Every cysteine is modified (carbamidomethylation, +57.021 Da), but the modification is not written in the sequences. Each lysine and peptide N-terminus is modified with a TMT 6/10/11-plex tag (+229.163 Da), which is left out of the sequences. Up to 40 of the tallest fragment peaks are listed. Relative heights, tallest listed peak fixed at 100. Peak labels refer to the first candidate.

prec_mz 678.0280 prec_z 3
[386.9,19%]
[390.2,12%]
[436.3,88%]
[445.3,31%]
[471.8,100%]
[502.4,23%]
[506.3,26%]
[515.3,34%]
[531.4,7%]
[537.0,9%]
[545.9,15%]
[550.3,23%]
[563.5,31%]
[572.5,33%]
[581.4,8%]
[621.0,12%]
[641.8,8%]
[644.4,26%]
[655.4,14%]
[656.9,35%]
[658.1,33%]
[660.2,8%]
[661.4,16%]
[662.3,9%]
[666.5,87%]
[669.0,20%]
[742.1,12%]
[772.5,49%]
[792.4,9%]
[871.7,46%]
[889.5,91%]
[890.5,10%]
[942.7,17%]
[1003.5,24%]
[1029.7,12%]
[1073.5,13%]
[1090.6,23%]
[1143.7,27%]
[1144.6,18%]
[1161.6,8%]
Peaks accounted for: {"b5^2": 386.9, "y3": 390.2, "b6^2": 436.3, "y7^2": 445.3, "b7^2": 471.8, "y8^2": 502.4, "b8-18^2": 506.3, "b8^2": 515.3, "b3": 531.4, "y9-18^2": 537.0, "y9^2": 545.9, "y4": 550.3, "b9-18^2": 563.5, "b9^2": 572.5, "y10^2": 581.4, "b10^2": 621.0, "b4": 644.4, "y5-18": 661.4, "b12^2": 742.1, "b5": 772.5, "y6": 792.4, "b6": 871.7, "y7": 889.5, "y7 iso1": 890.5, "b7": 942.7, "y8": 1003.5, "b8": 1029.7, "y9-17": 1073.5, "y9": 1090.6, "b9": 1143.7, "b9 iso1": 1144.6, "y10": 1161.6}
What it could be:
- TLSLQVASNPIECSQR (almost certain)
PTMs: only the fixed ones
Molecular formula: C82[13C]4H147N24[15N]O29S
Intensity explained: 80%
Bonds covered: 10 of 15
Protein's organism: Homo sapiens

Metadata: Species of origin: Homo sapiens. Experimental condition: run type: fraction series; strain: Jurkat; material: cells; health: T-cell acute lymphoblastic leukemia cell line; time: 4 hours; tmt channels: vehicle (DMSO) x3, ALV1 1 µM, ALV2 1 µM; fraction: 21. Protease: trypsin. MS instrument: Orbitrap Fusion Lumos | fragmentation: CID. MS2 resolution: low (0.5 m/z tolerance).